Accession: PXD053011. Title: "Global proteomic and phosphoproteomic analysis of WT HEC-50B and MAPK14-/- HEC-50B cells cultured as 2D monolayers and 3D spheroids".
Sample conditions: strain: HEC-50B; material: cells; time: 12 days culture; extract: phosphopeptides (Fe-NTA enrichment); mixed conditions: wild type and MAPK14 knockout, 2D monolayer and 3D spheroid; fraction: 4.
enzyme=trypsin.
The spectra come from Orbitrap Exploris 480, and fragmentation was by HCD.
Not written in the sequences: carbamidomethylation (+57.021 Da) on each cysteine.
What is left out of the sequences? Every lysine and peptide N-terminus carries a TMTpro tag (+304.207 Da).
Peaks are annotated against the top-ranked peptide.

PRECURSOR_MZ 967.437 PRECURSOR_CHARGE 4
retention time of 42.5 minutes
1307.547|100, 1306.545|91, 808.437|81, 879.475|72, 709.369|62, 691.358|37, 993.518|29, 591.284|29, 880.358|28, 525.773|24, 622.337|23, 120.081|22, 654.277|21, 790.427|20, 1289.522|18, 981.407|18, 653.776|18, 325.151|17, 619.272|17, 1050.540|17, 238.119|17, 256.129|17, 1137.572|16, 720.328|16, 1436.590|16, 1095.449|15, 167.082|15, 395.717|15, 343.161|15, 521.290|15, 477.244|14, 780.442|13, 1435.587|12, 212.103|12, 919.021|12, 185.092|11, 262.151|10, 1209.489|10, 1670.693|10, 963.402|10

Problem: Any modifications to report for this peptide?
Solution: Nope.

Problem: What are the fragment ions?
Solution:
ion	m/z
imm(F)	120.081
int PS-H2O	167.082
int PS	185.092
int PN	212.103
int PSA-H2O	238.119
int PSA	256.129
y2	262.151
int PSAS	343.161
y4	477.244
b2	521.290
y5	591.284
int PSASFE	619.272
b3	622.337
y11++	653.776
y11++ iso1	654.277
b4-H2O	691.358
b4	709.369
y6	720.328
a5	780.442
b5-H2O	790.427
b5	808.437
b6	879.475
y7	880.358
y8-H2O	963.402
y8	981.407
b7	993.518
b8	1050.540
y9	1095.449
b9	1137.572
y10	1209.489
y11-NH3	1289.522
y11	1306.545
y11 iso1	1307.547
y12	1435.587
y12 iso1	1436.590

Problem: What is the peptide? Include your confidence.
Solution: SETSVANGSQSESSVSTPSASFEPNNTCENSQSR (99%)

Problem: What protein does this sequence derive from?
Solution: UBX domain-containing protein 4 (UBXN4, Q92575), residues 117 to 150.

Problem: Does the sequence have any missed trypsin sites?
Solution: The peptide contains none.

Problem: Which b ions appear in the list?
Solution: b2, b3, b4, b5, b6, b7, b8 and b9.